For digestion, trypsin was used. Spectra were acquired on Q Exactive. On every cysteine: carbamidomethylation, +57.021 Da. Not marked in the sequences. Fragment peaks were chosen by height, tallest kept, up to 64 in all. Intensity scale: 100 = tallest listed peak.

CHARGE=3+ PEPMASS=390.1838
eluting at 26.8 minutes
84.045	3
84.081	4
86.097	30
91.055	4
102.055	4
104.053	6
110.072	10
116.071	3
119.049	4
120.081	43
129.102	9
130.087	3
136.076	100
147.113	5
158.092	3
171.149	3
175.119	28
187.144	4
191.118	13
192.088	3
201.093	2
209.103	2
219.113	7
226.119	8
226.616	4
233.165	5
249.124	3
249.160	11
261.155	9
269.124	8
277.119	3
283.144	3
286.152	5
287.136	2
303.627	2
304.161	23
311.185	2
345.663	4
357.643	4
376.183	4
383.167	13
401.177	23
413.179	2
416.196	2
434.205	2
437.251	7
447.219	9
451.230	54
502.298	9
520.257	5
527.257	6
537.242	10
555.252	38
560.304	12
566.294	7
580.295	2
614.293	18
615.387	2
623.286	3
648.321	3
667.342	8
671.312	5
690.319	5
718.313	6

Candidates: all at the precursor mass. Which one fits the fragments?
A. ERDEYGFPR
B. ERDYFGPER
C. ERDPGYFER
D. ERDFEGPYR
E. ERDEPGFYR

The answer is C.

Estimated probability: 99%
Identified fragments:
y1	175.119
y2	304.161
y3	451.230
y3 2+	226.119
y4	614.293
y5	671.312
b2	286.152
b3	401.177
b3 2+	201.093
b5	555.252
b6	718.313
y1-NH3	158.092
y2-NH3	287.136
y3-NH3	434.205
b2-NH3	269.124
b3-H2O	383.167
b3-H2O 2+	192.088
b5-H2O	537.242
a1	102.055
a5	527.257
a6	690.319
internal FE-CO	249.124
internal FE	277.119
imm. E-H2O	84.045
imm. F	120.081
imm. Y	136.076